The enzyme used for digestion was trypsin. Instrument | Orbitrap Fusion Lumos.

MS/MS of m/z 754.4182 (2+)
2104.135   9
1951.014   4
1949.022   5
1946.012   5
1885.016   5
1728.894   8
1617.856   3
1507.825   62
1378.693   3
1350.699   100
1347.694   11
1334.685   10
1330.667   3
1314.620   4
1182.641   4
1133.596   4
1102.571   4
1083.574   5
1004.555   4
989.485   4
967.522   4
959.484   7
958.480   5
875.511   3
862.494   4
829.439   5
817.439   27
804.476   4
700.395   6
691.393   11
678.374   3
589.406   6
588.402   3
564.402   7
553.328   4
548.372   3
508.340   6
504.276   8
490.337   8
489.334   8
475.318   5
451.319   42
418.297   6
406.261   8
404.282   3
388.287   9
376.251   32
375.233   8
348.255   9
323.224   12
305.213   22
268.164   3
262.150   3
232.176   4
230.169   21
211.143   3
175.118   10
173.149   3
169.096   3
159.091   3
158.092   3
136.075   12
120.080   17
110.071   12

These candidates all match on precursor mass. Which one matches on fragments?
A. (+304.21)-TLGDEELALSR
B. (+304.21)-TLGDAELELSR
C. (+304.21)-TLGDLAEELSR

C. Ion matches (b and y): 9 for A, 11 for B and 13 for C.

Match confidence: 99%
Fragment annotation: y1-NH3 = 158.09, y1 = 175.12, y2 = 262.15, cleaved tag = 305.21, y3 = 375.23, b1 = 406.26, y4 = 504.28, a3 = 548.37, b4 = 691.39, b5 = 804.48, y7 = 817.44, b6 = 875.51, y9 = 989.49, b7 = 1004.56, y10 = 1102.57, b8 = 1133.60, p = 1507.83